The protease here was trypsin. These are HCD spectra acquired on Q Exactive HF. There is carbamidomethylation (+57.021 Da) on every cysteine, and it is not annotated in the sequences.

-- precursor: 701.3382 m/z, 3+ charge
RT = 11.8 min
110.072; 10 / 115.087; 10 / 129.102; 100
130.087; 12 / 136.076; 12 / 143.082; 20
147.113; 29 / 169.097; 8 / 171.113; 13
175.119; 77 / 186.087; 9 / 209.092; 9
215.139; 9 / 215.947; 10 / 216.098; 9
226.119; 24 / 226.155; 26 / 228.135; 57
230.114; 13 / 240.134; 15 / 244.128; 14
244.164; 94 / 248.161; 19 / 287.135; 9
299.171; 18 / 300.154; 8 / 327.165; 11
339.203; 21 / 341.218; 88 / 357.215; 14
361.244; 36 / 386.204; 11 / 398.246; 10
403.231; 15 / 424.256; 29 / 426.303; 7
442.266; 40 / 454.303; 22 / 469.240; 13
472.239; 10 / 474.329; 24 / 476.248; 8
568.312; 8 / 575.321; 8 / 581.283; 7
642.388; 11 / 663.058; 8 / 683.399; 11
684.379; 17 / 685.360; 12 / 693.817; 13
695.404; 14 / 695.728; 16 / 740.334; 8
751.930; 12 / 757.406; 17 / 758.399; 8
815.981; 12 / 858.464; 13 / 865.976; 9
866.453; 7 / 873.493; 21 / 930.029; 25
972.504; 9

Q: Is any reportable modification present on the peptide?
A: The answer is no.

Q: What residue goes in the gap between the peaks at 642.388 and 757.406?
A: The two peaks differ by 115.018; this matches aspartate (D), residue mass 115.027.

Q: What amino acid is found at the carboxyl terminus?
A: Lysine [K].

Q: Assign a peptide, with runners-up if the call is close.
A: AASPAAVEDGSSSNTDTVPTPK
Est. probability: 98%

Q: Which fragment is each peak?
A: 115.087 = a2, 129.102 = y1-H2O, 130.087 = y1-NH3, 143.082 = b2, 147.113 = y1, 226.155 = y2-H2O, 230.114 = b3, 240.134 = internal PAA, 244.164 = y2, 299.171 = a4, 300.154 = internal AVE, 327.165 = b4, 339.203 = internal PAAV, 424.256 = y4-H2O, 442.266 = y4, 469.240 = b6, 568.312 = b7, 642.388 = y6, 757.406 = y7, 858.464 = y8, 972.504 = y9

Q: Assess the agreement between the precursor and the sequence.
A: The expected m/z is 701.3343, making the error +5.5 ppm.

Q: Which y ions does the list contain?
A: y1, y2, y4, y6, y7, y8 and y9.

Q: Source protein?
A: ACT domain-containing protein ACR (LOC100823896, I1I287), residues 55 to 76.